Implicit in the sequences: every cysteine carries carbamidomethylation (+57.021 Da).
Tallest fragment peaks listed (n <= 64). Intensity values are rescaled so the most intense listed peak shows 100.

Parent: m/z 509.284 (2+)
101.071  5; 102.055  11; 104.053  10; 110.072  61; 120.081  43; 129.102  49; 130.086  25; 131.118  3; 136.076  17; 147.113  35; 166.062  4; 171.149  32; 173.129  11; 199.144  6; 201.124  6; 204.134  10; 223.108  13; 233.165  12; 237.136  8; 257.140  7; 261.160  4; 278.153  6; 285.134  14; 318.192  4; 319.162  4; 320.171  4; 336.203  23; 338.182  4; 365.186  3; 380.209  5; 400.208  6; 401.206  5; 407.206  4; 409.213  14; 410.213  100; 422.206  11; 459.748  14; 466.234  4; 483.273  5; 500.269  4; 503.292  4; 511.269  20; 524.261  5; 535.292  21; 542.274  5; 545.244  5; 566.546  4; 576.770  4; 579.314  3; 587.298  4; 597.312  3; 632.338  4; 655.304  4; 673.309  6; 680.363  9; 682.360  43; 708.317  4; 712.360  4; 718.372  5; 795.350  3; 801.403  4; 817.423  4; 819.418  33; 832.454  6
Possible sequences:
#1 VVHFLGSMK - firm, 99%
Chemical formula: C47H76N12O11S; Protein match: Glycogenin-2 (GYG2, O15488); Location: 243-251; Taxon: Homo sapiens; Residues whose order the peaks leave open: none
Matched peaks: 104.053 = immonium M; 110.072 = immonium H; 120.081 = immonium F; 129.102 = y1-H2O; 130.086 = y1-NH3; 147.113 = y1; 171.149 = a2; 199.144 = b2; 233.165 = FL-CO internal; 237.136 = VH internal; 257.140 = HF-CO internal; 261.160 = FL internal; 278.153 = y2; 285.134 = HF internal; 318.192 = b3-H2O; 336.203 = b3; 365.186 = y3; 401.206 = y7-H2O++; 410.213 = y7++; 422.206 = y4; 459.748 = y8++; 483.273 = b4; 535.292 = y5; 682.360 = y6; 801.403 = y7-H2O; 819.418 = y7

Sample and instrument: The sample derives from Homo sapiens. Recorded for this sample: method: Q Exactive, LC-MS/MS. The peptides result from digestion with trypsin. The peptide ions were fragmented by HCD.